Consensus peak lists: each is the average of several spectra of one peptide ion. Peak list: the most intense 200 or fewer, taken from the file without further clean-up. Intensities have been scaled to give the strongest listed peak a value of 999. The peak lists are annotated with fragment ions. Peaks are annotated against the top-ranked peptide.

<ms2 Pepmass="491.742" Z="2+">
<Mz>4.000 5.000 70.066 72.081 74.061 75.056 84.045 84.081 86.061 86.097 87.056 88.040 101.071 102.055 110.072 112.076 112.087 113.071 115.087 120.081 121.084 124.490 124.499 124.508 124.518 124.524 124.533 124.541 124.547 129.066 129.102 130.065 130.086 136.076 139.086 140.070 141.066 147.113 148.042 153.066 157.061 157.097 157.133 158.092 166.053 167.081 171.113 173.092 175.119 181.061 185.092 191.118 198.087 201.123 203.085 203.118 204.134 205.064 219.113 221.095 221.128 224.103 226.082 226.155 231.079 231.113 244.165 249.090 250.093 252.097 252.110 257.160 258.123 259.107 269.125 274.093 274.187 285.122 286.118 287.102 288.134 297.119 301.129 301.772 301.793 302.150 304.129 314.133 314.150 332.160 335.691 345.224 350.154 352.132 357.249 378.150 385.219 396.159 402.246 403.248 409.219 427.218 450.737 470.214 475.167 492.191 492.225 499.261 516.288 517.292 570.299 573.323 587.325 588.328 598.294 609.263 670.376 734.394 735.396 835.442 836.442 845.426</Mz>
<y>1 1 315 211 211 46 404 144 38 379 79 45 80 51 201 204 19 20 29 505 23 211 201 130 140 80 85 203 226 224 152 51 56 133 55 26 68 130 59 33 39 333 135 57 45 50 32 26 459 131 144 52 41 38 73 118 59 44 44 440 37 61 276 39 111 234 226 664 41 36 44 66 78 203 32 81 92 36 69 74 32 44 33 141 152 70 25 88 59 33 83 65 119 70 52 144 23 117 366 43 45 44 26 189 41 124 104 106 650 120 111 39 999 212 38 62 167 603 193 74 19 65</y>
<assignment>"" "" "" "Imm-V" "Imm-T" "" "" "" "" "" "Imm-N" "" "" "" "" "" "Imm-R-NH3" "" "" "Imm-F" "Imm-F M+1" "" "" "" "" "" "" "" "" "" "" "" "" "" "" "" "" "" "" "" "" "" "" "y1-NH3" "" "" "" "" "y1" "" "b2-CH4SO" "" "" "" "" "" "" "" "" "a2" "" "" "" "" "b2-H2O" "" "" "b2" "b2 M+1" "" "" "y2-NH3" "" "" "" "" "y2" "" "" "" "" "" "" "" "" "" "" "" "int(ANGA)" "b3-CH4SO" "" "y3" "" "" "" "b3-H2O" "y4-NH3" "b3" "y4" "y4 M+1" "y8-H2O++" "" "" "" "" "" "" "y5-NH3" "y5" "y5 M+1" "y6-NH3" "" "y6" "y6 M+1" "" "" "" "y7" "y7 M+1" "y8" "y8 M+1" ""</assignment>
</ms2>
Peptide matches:
- M[+15.9949]TFANGAVR (0.99)
Elemental formula: C41H67N13O13S
Calculated mass: 981.4702 Da
Explained intensity: 45%
Protein: 4-hydroxy-tetrahydrodipicolinate reductase (dapB, P04036)
Protein's organism: Escherichia coli

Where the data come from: Derived from Escherichia coli. Fragmentation method: HCD.